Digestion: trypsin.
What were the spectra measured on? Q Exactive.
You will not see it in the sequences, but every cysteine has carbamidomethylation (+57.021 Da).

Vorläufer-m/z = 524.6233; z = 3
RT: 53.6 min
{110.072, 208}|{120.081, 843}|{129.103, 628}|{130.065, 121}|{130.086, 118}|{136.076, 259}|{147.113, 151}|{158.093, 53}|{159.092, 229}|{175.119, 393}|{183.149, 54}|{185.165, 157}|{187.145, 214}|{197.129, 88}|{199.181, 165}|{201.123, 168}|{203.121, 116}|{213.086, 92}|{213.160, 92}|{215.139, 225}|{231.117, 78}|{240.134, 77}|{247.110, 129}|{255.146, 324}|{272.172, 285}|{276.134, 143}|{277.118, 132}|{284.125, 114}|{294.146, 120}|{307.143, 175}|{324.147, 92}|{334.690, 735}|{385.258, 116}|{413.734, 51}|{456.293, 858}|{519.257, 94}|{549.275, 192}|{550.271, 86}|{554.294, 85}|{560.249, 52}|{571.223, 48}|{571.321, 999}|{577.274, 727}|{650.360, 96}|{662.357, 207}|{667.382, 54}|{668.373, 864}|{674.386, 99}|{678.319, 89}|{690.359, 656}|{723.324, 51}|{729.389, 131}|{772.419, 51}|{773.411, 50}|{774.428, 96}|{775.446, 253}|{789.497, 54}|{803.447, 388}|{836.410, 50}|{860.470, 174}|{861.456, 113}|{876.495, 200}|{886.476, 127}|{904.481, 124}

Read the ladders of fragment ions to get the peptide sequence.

The neutral mass is 1570.848 Da for the 3+ precursor at m/z 524.6233.

From a start of water plus a proton (19.018), the y ions read from the C-terminal end:
y1 175.119: +156.101 = R
y2 272.172: +97.053 = P
y3 385.258: +113.086 = L/I
y4 456.293: +71.035 = A
y5 571.321: +115.028 = a gap consistent with D
y6 668.373: +97.052 = P
The last y ion falls 903.48 short of MH+, which corresponds to a stretch that the mass alone does not identify

The b series is read from the N-terminus and starts from a proton (1.007):
b ion 577.274: +576.267 = a stretch that the mass alone does not identify
b ion 690.359: +113.085 = L/I
b ion 803.447: +113.088 = L/I

Between the cleavages of b 803.447 and y 668.373, by the precursor mass: 101.04 = T

Combined: {576.267}LLTP{115.028}ALPR. These steps give only the mass of each gap. I and L are not distinguished.

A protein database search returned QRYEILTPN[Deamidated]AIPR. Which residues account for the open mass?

- QRYE: calculated 576.266, observed 576.267
- N[Deamidated]: calculated 115.027, observed 115.028
Whole peptide: calculated 1570.847 Da, measured 1570.848.

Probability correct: 0.99
Labelled peaks:
136.08  imm Y
158.09  y1-NH3+
175.12  y1+
187.15  int. LT-CO
197.13  int. LT-H2O
213.09  int. PN[Deamidated]
215.14  int. LT
255.15  y2-NH3+
272.17  y2+
284.13  int. PN[Deamidated]A
334.69  y6++
385.26  y3+
456.29  y4+
549.28  a4+
550.27  b9-NH3++
554.29  y5-NH3+
560.25  b4-NH3+
571.32  y5+
577.27  b4+
668.37  y6+
690.36  b5+
775.45  a6+
803.45  b6+
886.48  b7-H2O+